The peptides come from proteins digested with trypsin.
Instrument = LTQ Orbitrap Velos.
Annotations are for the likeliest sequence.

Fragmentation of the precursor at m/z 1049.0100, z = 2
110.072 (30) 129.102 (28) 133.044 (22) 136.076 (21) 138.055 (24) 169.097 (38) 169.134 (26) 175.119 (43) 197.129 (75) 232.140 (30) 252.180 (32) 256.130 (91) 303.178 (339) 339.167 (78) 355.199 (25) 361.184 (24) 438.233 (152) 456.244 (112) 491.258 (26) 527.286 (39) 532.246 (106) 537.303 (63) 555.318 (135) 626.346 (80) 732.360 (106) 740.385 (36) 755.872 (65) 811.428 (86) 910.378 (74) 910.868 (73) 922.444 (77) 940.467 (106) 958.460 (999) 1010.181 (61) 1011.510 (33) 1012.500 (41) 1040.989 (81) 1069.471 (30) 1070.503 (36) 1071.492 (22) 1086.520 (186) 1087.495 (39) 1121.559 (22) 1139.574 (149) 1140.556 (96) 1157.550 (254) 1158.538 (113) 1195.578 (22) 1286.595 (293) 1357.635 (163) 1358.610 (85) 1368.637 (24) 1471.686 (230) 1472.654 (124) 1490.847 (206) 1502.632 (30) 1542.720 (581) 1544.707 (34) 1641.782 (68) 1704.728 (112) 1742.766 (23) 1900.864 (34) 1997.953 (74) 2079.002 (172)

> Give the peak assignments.
y1 +R 175.119 | y2 +Q 303.178 | y4 +ND 532.246 | y6 +TV 732.360 | y8 +PE 958.460 | y9 +Q 1086.520 | y10 +A 1157.550 | y11 +E 1286.595 | y12 +A 1357.635 | y13 +N 1471.686 | y14 +A 1542.720 | y15 +V 1641.782 | y19 1997.953 | b2 +VP 197.129 | b4 +AS 355.199 | b5 +T 456.244 | b6 +V 555.318 | b7 +A 626.346 | b8 +N 740.385 | b9 +A 811.428 | b10 +E 940.467 | b11 +A 1011.510 | b12 +Q 1139.574 | y9-17 1069.471 | b5-18 438.233 | b6-18 537.303 | b12-18 1121.559 | a2 169.134 | int. PA 169.097 | int. PAS 256.130

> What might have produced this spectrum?
VPASTVANAEAQPETVNDQR [0.99]